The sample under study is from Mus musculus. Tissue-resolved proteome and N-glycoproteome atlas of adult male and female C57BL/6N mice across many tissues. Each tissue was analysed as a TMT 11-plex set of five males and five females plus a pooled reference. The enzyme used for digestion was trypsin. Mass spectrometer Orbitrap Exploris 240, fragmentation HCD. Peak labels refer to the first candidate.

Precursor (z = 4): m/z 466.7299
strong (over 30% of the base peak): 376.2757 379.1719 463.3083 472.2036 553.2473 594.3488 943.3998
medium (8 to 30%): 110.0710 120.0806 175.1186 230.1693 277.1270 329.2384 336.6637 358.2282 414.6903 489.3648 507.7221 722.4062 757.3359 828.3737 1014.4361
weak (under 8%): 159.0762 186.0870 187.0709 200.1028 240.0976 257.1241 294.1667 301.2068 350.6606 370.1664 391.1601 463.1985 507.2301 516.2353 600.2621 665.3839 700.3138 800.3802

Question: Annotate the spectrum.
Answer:
imm(H) 110.0710
imm(F) 120.0806
int. AD-CO 159.0762
int. QG 186.0870
int. AD 187.0709
int. AQ 200.1028
cleaved tag 230.1693
int. AQG 257.1241
b5²⁺ 277.1270
b2 294.1667
b6²⁺ 350.6606
b7-H2O²⁺ 370.1664
y1 376.2757
b7²⁺ 379.1719
int. DFGA 391.1601
b8²⁺ 414.6903
b9-H2O²⁺ 463.1985
y2 463.3083
b9²⁺ 472.2036
b10²⁺ 507.7221
b5 553.2473
y3 594.3488
b12²⁺ 600.2621
y4 665.3839
b6 700.3138
y5 722.4062
b7 757.3359
a8 800.3802
b8 828.3737
b9 943.3998
b10 1014.4361

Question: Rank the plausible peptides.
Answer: RHSGDFGADAQGAMSK(tmt)
ID confidence: 99%

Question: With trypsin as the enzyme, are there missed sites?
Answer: Number missed: 1, directly after R1.

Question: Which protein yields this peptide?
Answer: Myoglobin (Mb, P04247), residues 119 to 134.